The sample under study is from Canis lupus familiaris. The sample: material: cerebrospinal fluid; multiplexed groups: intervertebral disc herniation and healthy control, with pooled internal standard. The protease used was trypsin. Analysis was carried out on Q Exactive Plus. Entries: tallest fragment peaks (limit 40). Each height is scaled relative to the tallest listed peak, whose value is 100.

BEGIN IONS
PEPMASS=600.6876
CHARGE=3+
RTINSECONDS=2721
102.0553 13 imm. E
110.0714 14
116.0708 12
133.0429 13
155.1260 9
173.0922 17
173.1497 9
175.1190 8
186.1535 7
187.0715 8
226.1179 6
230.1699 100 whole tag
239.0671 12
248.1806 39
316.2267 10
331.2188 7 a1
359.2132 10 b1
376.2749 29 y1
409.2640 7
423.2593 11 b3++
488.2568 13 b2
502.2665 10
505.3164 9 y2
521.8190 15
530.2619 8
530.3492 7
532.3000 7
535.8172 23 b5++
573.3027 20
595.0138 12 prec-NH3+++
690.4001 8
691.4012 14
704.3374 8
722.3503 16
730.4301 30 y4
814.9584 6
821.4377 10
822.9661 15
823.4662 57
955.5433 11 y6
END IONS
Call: [+229.1629]-EEK[+229.1629]PQPQEK[+229.1629]
Confidence in the match: secure
Molecular formula: C71[13C]12H137N16[15N]3O24
Calculated monoisotopic mass: 1799.0397 Da
Error: +0.7 ppm
Bond coverage: 6 of 8
Taxon: Canis lupus
Stretches of unproven order: P4-Q5, P6-Q7